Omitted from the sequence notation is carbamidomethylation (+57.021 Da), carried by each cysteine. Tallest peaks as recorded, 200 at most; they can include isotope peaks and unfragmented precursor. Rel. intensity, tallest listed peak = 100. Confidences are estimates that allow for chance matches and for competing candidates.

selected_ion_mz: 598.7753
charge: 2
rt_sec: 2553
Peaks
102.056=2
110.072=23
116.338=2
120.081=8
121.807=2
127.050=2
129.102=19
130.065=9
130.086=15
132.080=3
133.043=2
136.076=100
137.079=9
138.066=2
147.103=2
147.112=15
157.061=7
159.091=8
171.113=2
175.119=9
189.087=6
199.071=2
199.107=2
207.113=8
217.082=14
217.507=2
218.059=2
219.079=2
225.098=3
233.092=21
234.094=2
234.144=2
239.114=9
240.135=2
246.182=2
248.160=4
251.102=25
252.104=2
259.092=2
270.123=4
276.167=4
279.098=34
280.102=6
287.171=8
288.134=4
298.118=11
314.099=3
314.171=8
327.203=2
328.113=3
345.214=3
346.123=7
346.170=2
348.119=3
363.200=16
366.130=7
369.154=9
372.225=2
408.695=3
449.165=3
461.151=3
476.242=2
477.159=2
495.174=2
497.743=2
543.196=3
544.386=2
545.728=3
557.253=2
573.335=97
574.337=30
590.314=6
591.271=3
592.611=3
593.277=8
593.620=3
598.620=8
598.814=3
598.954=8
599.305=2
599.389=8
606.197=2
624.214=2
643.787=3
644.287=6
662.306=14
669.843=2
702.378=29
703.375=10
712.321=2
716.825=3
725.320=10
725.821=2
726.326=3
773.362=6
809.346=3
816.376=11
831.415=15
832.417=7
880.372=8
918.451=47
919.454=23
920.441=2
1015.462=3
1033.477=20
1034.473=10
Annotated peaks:
mz,ion
175.119,y1
276.167,y2
363.200,y3
573.335,y5
287.171,y5(2+)
702.378,y6
831.415,y7
918.451,y8
1033.477,y9
279.098,b2
366.130,b3
495.174,b4
624.214,b5
346.170,y3-17
1015.462,y9-18
348.119,b3-18
477.159,b4-18
251.102,a2
189.087,internal ST
199.071,internal SE-18
217.082,internal SE
259.092,internal EE
328.113,internal SEE-18
346.123,internal SEE
461.151,internal DSEE
102.056,imm E
136.076,imm Y
137.079,imm Y isotope
252.104,a2 isotope
280.102,b2 isotope
574.337,y5 isotope
703.375,y6 isotope
832.417,y7 isotope
919.454,y8 isotope
1034.473,y9 isotope
What it could be:
1. YDSEEPISTR: 0.99
Matched intensity: 60%; Cleavage: one end was not made by the enzyme

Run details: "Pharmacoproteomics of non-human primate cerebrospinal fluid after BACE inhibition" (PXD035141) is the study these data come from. The specimen is from Macaca mulatta. Sample conditions: material: cerebrospinal fluid. The peptides come from proteins digested with trypsin. Mass spectrometer Q Exactive, fragmentation HCD.